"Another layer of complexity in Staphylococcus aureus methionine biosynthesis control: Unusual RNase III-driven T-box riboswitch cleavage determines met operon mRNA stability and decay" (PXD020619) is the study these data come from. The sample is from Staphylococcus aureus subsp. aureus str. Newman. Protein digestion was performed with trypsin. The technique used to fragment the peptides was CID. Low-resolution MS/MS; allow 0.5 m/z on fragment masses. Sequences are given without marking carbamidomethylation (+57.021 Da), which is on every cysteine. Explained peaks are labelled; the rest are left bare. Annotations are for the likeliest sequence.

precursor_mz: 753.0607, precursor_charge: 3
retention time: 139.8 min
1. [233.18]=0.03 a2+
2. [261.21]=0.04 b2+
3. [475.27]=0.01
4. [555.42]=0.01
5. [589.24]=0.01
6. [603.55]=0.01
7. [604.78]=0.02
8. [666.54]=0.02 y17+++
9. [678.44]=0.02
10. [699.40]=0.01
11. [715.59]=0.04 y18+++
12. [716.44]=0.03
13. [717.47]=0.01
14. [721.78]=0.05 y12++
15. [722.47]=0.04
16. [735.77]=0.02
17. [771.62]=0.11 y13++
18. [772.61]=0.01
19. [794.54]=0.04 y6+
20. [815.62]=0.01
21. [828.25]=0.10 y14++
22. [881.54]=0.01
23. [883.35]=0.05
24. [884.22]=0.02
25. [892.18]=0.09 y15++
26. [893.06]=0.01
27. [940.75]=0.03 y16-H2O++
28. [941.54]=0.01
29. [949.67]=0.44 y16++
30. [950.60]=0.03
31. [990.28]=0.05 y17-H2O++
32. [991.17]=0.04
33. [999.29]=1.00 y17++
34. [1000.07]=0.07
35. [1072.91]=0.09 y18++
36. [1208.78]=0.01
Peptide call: LFVDQIVSFVNNSPYEHLK[+8.0142]
Confidence in the match: secure
Alternatives: none
Molecular formula: C99[13C]6H157N23[15N]2O30
Theoretical neutral mass: 2256.1670 Da
Share of listed intensity explained: 82%
Cleavages seen: 8 of 18
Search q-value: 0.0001